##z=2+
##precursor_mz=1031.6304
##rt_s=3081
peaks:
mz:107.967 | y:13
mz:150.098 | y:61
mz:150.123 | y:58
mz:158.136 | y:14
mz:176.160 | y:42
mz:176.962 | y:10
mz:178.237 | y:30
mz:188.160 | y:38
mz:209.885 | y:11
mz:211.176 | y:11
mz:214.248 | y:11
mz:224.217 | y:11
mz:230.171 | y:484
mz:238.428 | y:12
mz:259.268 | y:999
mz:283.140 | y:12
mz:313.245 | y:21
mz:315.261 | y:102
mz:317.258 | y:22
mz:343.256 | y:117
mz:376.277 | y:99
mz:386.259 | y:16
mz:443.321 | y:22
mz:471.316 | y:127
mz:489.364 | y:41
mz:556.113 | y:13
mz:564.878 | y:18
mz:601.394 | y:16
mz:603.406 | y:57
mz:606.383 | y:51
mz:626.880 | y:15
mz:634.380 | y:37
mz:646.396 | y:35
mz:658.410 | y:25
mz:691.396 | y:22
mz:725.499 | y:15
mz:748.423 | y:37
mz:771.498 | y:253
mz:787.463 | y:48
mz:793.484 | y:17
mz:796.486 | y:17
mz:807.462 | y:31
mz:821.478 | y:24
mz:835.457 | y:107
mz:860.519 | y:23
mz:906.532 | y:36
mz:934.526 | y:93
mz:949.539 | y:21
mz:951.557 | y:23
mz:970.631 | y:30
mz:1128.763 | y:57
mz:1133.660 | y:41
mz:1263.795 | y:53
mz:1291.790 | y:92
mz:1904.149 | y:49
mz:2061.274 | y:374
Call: (tmt)-IQYGGSVK(tmt)PANIK(tmt), secure, 99%
Modifications: a TMT 6/10/11-plex tag on the N-terminus, a TMT 6/10/11-plex tag on K8 and a TMT 6/10/11-plex tag on K13
Calculated monoisotopic mass: 2061.2555 Da
Bond coverage: 11 of 12
Species: Bacillus subtilis
Measured neutral mass: 2061.246 Da
Peak labels: 230.171 (cleaved tag) | 283.140 (int(PAN)) | 315.261 (a1) | 343.256 (b1) | 376.277 (y1) | 443.321 (a2) | 471.316 (b2) | 489.364 (y2) | 564.878 (y6 2+) | 601.394 (int(GSVK(tmt))) | 603.406 (y3) | 606.383 (a3) | 634.380 (b3) | 646.396 (b8 2+) | 691.396 (b4) | 748.423 (b5) | 771.498 (y5) | 787.463 (b11 2+) | 796.486 (y11 2+) | 807.462 (a6) | 835.457 (b6) | 860.519 (y12 2+) | 906.532 (a7) | 934.526 (b7) | 1128.763 (y6) | 1263.795 (a8) | 1291.790 (b8)

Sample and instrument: The sample was sourced from Bacillus subtilis PY79. The sample: strain: PY79; material: mature spores; extract: high pH reversed-phase peptide fraction; fraction: 7. The peptides come from proteins digested with trypsin. Instrument for these spectra: Orbitrap Fusion.